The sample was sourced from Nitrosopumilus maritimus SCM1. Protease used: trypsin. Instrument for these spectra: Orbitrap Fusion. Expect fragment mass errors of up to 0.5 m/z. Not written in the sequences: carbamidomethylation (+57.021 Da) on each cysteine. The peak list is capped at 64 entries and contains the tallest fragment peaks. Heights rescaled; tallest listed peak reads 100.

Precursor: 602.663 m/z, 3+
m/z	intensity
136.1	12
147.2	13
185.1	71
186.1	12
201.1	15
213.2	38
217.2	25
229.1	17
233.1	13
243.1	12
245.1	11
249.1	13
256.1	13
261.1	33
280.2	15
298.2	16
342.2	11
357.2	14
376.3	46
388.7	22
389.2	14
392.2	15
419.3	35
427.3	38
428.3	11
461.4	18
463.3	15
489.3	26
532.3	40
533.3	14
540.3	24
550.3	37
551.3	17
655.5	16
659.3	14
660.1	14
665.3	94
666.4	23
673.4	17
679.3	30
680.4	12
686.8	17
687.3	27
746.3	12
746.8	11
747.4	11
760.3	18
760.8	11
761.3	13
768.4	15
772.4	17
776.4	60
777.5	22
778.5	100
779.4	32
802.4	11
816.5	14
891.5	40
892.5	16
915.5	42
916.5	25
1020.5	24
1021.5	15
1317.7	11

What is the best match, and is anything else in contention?
LVYLPSLEILDSAMNK
Probability: 99%

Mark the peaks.
147.2 y1
261.1 y2
392.2 y3
463.3 y4
550.3 y5
665.3 y6
778.5 y7
891.5 y8
1020.5 y9
1317.7 y12
659.3 y12(2+)
213.2 b2
376.3 b3
489.3 b4
673.4 b6
915.5 b8
243.1 y2-H2O
532.3 y5-H2O
655.5 b6-H2O
768.4 b7-H2O
185.1 a2
461.4 a4
136.1 imm Y
533.3 y5-H2O 13C
551.3 y5 13C
666.4 y6 13C
779.4 y7 13C
892.5 y8 13C
916.5 b8 13C
1021.5 y9 13C

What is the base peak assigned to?
The identity of the m/z 778.5 peak is y7: the last 7 residues (LDSAMNK), charge 1+.